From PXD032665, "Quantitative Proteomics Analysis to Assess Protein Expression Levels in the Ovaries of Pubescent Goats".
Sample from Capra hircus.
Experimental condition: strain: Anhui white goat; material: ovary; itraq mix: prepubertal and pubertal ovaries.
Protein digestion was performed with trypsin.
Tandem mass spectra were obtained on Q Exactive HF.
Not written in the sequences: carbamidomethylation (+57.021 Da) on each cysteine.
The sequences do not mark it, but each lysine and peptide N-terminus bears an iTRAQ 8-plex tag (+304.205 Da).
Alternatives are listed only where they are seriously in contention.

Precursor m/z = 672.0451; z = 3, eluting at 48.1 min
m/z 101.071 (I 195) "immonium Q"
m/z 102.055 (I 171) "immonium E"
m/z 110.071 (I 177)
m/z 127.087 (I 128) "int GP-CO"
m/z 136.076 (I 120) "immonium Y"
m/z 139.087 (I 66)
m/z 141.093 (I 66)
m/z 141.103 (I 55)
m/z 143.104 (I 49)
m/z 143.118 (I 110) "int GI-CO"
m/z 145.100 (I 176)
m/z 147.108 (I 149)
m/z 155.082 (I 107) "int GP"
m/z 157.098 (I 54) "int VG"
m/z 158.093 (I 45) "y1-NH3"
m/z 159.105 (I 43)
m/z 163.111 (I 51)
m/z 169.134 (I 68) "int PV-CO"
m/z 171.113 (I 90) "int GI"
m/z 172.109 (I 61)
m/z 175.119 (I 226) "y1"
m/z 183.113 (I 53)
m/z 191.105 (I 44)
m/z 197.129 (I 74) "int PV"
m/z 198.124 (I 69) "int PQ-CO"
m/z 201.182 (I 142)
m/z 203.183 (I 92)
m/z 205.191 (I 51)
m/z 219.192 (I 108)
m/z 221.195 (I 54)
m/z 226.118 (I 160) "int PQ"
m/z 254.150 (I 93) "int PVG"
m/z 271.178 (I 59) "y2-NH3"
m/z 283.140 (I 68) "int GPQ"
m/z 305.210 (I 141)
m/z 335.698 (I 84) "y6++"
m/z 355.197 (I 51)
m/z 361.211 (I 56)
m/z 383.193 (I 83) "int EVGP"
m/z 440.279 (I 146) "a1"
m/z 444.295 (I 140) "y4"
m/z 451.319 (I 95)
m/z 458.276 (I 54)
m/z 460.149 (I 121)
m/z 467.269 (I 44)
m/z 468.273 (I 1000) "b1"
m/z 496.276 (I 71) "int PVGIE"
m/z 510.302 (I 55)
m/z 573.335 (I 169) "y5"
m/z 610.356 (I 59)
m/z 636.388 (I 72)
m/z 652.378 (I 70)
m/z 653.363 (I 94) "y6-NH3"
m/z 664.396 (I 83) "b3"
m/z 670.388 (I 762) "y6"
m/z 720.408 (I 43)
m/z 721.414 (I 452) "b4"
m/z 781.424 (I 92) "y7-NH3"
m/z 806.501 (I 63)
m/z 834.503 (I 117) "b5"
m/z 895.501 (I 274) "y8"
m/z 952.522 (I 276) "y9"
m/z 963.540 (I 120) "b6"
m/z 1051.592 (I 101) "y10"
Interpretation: YPVGIEVGPQPQ[Deamidated]GVLR
Confidence in the match: 99%
Modifications: deamidation on Q12 | Chemical formula: C85[13C]7H148N23[15N]O26 | Error: -3.3 ppm | Bonds covered: 11 of 15 | Protein match: Aspartoacylase (ASPA, A0A452G2W5) | Location: 173-188 | Observed mass: 2013.113 Da | Residues whose order the peaks leave open: P2-V3, P9-Q10, G13-L15